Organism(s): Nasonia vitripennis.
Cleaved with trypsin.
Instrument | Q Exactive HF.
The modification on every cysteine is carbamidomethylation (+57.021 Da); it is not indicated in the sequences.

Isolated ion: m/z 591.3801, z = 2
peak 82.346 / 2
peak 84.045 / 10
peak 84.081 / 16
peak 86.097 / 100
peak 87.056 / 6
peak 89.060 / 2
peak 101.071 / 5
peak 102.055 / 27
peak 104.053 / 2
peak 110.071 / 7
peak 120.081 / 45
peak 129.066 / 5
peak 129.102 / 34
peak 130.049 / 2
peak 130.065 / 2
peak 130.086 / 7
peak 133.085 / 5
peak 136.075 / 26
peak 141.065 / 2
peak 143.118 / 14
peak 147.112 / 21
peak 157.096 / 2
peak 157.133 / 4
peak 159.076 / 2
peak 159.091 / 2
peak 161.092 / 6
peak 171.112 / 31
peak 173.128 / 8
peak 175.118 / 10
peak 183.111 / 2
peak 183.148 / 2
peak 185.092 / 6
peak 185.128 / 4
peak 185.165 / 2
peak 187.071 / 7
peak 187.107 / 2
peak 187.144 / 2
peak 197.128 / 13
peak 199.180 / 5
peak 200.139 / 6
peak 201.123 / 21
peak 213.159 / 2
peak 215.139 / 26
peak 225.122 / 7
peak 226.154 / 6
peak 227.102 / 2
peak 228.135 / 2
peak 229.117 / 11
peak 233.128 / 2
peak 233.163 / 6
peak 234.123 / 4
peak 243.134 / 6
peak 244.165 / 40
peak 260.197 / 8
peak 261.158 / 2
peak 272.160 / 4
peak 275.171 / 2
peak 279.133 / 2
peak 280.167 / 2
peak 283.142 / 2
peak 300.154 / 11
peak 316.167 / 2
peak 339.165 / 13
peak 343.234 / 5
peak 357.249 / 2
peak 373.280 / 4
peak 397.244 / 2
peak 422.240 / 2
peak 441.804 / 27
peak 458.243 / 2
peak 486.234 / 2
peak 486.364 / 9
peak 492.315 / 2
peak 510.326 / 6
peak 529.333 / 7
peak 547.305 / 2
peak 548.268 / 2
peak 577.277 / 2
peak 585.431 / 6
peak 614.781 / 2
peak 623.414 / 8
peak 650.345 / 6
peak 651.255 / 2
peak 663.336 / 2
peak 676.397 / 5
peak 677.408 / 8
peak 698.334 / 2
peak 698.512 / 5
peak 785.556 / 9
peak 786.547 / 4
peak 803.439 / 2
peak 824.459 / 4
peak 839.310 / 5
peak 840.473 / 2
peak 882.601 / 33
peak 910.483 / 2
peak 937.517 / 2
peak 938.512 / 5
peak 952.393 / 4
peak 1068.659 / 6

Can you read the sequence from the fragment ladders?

Precursor: m/z 591.3801; charge: 2+; neutral mass: 1180.746 Da.

Here is the y series, read from the C-terminus and starting from water plus a proton (19.018):
y1 147.112: +128.094 = K
y2 260.197: +113.085 = L/I
y3 373.280: +113.083 = L/I
y4 486.364: +113.084 = L/I
y5 585.431: +99.067 = V
y6 698.512: +113.081 = L/I
y7 785.556: +87.044 = S
y8 882.601: +97.045 = P
y10 1068.659: +186.058 = a gap, perhaps A + D, or E + G
Gap between the last y ion and the whole peptide (MH+): 113.09 = L/I

Start at 1.007 (a proton) and follow the b series from the N-terminus:
b2 171.112: +170.105 = a gap, perhaps A + V, or G + L/I
b3 300.154: +129.042 = E

Given the precursor mass, the b ion at 171.112 and the y ion at 1068.659 break bonds that are 57.01 apart: G

The peptide in the match is LGEPSLVLILK, at 1180.743 Da by calculation. Telling L from I takes more than these masses.

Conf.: near certain, 99%
Fragment ions:
- 147.112: y1
- 260.197: y2
- 373.280: y3
- 486.364: y4
- 585.431: y5
- 698.512: y6
- 785.556: y7
- 882.601: y8
- 441.804: y8++
- 1068.659: y10
- 171.112: b2
- 300.154: b3
- 129.102: y1-H2O
- 130.086: y1-NH3
- 143.118: a2
- 272.160: a3
- 397.244: int. PSLV
- 510.326: int. PSLVL
- 623.414: int. PSLVLI
- 84.045: Imm-E-H2O
- 84.081: Imm-K-NH3
- 86.097: Imm-L/I
- 102.055: Imm-E
Probable second peptide in the scan: ELNFFSVVPK, charge 2, m/z 590.32; its peaks: b2 243.134, y2 244.165, y3 343.234, y5 529.333, y6 676.397, y8 937.517